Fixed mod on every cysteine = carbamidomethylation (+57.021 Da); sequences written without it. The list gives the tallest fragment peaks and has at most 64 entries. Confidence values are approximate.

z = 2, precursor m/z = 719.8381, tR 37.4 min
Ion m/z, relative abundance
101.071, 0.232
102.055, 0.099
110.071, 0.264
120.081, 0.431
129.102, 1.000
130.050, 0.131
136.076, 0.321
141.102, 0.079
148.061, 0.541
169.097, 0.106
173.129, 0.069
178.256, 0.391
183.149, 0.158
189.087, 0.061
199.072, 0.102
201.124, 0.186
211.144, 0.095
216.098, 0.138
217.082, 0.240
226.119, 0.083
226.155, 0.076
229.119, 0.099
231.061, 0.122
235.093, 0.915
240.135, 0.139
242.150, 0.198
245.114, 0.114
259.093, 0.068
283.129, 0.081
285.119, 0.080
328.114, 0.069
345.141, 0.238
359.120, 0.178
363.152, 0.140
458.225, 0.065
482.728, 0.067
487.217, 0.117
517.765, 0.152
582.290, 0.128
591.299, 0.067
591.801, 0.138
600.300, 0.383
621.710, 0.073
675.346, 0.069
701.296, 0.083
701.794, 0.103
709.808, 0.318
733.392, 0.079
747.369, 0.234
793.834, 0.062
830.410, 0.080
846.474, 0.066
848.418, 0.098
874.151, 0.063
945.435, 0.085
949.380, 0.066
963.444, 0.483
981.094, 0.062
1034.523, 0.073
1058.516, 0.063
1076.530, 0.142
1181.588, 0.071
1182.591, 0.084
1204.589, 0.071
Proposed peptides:
  DDQKIFTDLQSE 0.99
Mods: none
Elemental formula: C61H95N15O25
Organism: Homo sapiens
Measured neutral mass: 1437.662 Da
Order not fixed by the main ion series: none
Interpreted peaks: 101.071 Q immonium | 102.055 E immonium | 120.081 F immonium | 130.050 y_1-H2O | 148.061 y_1 | 201.124 internal-DL-CO | 216.098 internal-QS | 217.082 y_2-H2O | 229.119 internal-DL | 231.061 b_2 | 235.093 y_2 | 242.150 internal-LQ | 345.141 y_3-H2O | 359.120 b_3 | 363.152 y_3 | 458.225 y_4-H2O | 487.217 b_4 | 582.290 b_5-H2O | 600.300 b_5 | 747.369 b_6 | 830.410 b_7-H2O | 848.418 b_7 | 945.435 b_8-H2O | 963.444 b_8 | 1058.516 b_9-H2O | 1076.530 b_9 | 1204.589 b_10

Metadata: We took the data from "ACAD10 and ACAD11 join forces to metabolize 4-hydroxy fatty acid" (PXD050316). Taxon: Homo sapiens. Recorded for this sample: material: cell lysate affinity pull-down; extract: anti-HA pull-down. Protease for the digest: Glu-C. Spectra from Orbitrap Fusion Lumos, fragmentation method HCD.